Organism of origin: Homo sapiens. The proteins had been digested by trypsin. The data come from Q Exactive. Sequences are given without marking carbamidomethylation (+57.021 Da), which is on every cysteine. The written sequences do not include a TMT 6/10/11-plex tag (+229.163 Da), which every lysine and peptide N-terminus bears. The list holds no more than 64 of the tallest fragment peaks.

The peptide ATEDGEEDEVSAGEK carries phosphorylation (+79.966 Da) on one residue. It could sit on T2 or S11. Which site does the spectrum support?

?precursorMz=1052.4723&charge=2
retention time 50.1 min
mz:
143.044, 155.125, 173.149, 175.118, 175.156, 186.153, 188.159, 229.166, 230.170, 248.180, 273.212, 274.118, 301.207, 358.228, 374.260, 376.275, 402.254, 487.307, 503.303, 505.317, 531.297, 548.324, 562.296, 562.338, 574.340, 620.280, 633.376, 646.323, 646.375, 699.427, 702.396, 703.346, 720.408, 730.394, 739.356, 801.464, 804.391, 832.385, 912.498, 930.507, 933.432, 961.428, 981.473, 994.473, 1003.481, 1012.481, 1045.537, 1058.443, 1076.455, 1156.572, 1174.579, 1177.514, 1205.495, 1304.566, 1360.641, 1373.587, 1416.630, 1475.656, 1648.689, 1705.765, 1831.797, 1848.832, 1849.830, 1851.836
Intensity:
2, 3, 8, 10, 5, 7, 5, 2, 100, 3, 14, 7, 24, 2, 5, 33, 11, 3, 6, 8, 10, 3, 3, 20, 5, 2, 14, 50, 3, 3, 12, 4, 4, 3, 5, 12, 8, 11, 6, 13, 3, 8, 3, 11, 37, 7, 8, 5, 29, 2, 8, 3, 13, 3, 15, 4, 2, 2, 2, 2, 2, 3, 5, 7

The signal assigned to b4 at 646.323, b8 at 1076.455 and b9 at 1205.495 is compatible with S11 and not with T2. The modified residue is S11: ATEDGEEDEVS(+79.97)AGEK.

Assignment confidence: 0.99
Assigned peaks:
230.17  tag ion
273.21  a1
301.21  b1
374.26  a2
376.28  y1
402.25  b2
487.31  y2-H2O
503.30  a3
505.32  y2
531.30  b3
562.34  y3
633.38  y4
646.32  b4
702.40  y5-H3PO4
703.35  b5
801.46  y6-H3PO4
804.39  a6
832.39  b6
930.51  y7-H3PO4
933.43  a7
961.43  b7
1003.48  precursor-H3PO4^2
1045.54  y8-H3PO4
1058.44  b8-H2O
1076.46  b8
1174.58  y9-H3PO4
1205.50  b9
1304.57  b10
1360.64  y11-H3PO4
1373.59  b11-H3PO4
1475.66  y12-H3PO4
1705.77  y14-H3PO4